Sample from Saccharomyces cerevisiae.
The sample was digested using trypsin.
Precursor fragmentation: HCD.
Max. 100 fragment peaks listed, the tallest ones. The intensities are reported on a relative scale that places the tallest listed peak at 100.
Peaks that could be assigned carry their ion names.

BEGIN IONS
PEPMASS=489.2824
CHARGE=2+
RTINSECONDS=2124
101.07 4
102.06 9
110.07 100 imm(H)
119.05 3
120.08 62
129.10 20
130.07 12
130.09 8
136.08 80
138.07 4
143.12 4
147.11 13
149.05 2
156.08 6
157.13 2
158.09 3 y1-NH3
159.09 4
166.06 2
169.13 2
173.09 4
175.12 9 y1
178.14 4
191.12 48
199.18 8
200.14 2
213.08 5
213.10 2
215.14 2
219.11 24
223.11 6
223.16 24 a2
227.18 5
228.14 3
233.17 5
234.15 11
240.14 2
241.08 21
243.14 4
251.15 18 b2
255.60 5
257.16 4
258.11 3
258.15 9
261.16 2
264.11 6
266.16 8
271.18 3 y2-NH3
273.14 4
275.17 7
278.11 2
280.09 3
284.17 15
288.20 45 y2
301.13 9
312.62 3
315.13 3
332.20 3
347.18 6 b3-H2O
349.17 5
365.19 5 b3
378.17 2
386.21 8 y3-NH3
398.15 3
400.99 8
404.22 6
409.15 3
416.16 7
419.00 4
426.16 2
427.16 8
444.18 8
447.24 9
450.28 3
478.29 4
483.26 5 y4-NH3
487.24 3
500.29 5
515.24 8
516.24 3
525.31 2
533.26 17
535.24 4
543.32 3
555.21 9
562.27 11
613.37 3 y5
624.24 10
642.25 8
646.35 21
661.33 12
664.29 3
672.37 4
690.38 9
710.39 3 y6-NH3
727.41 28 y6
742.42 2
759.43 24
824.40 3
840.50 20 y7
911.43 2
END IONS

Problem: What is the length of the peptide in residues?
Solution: 8 residues.

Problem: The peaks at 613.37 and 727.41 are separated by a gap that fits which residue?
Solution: It works out to 114.04, which fits asparagine (N) (residue mass 114.04).

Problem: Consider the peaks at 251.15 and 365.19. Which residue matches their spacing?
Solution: Difference 114.04, in line with asparagine (N) (residue mass 114.04).

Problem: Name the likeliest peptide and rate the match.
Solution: HLNIPDLR (almost certain, 99%)

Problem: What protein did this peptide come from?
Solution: Uncharacterized protein YFR035W-A (YFR035W-A, P9WEJ4), residues 12 to 19.